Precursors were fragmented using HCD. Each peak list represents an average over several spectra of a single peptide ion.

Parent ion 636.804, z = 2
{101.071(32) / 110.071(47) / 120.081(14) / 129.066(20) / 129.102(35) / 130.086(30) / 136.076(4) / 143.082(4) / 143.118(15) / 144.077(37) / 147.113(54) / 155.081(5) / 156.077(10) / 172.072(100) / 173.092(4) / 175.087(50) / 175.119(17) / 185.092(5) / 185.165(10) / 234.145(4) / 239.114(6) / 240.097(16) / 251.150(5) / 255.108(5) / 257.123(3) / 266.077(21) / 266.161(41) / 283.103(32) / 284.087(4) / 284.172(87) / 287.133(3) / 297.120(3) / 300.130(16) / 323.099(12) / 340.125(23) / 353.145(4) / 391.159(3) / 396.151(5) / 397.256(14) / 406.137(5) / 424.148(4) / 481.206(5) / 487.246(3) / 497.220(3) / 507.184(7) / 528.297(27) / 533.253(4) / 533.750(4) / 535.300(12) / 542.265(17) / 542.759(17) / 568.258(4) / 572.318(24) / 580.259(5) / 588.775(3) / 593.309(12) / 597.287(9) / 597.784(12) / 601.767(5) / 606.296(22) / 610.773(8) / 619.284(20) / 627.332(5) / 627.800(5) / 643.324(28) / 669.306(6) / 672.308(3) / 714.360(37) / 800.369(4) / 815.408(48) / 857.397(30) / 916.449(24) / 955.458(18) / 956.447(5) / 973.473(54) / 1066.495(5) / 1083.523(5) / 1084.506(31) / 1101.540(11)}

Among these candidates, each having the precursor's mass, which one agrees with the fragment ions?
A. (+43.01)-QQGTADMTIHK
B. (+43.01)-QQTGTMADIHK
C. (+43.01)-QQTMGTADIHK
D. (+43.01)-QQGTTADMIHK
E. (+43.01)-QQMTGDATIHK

Option D. The b and y ion matches total 10 for A, 10 for B, 8 for C, 13 for D and 8 for E.

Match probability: 0.99
Explained peaks: 172.072 = b1, 284.172 = y2, 973.473 = y9, 147.113 = y1, 815.408 = y7, 110.071 = imm(H), 266.161 = y2-H2O, 144.077 = a1, 714.360 = y6, 129.102 = y1-H2O, 283.103 = b2-NH3, 101.071 = imm(Q), 1084.506 = y10-NH3, 130.086 = y1-NH3, 643.324 = y5, 528.297 = y4, 916.449 = y8, 340.125 = b3-NH3, 955.458 = y9-H2O, 542.265 = y10-H2O²⁺, 542.759 = y10-NH3²⁺, 300.130 = b2, 397.256 = y3, 1101.540 = y10, 956.447 = y9-NH3, 155.081 = internal TA-H2O, 251.150 = internal IH, 627.800 = p-H2O²⁺, 1083.523 = y10-H2O, 173.092 = internal TA, 487.246 = y9²⁺, 287.133 = internal QGT, 497.220 = internal DMIH